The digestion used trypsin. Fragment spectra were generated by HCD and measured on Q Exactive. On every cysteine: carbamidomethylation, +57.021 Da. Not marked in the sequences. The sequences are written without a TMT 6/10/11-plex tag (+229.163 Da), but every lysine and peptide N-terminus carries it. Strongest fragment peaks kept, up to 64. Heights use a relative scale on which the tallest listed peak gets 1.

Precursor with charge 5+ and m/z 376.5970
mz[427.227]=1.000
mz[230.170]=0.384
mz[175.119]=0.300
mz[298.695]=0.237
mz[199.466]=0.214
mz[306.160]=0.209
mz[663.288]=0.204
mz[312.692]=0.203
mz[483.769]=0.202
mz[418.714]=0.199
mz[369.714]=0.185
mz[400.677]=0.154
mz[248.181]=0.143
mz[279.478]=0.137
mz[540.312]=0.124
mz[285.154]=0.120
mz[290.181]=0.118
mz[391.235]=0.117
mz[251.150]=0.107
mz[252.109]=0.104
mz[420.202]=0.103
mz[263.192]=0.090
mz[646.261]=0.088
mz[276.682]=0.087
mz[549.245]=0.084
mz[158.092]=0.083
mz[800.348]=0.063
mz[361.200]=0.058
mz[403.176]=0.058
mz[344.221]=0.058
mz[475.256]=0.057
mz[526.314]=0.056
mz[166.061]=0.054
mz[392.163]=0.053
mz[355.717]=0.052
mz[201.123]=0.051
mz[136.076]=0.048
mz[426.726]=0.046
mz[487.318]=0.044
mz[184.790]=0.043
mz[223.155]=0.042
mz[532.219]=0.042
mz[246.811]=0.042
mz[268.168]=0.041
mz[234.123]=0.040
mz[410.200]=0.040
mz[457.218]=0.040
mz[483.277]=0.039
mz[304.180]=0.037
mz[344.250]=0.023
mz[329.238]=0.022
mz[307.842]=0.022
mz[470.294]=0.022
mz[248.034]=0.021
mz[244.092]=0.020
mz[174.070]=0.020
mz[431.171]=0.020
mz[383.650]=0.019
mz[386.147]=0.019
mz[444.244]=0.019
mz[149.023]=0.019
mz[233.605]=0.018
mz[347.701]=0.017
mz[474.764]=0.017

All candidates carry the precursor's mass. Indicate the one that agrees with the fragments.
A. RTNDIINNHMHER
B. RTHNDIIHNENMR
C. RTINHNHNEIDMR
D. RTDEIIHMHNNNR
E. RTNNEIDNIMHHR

Final answer: B, RTHNDIIHNENMR.

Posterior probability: 99%
Matched peaks: y1-17 = 158.092, y1 = 175.119, internal-IH-28 = 223.155, intact tag = 230.170, internal-NE = 244.092, b4^3+ = 246.811, internal-IH = 251.150, internal-HN = 252.109, b5^3+ = 285.154, b3-17^2+ = 304.180, y2 = 306.160, b3^2+ = 312.692, b4-17^2+ = 361.200, b4^2+ = 369.714, y6-17^2+ = 392.163, y6^2+ = 400.677, y3-17 = 403.176, b5-17^2+ = 418.714, y3 = 420.202, b5^2+ = 427.227, b9^3+ = 444.244, y7^2+ = 457.218, b2-17 = 470.294, b6-18^2+ = 474.764, b6-17^2+ = 475.256, b6^2+ = 483.769, b2 = 487.318, y4-17 = 532.219, b7^2+ = 540.312, y4 = 549.245, y5-17 = 646.261, y5 = 663.288, y6 = 800.348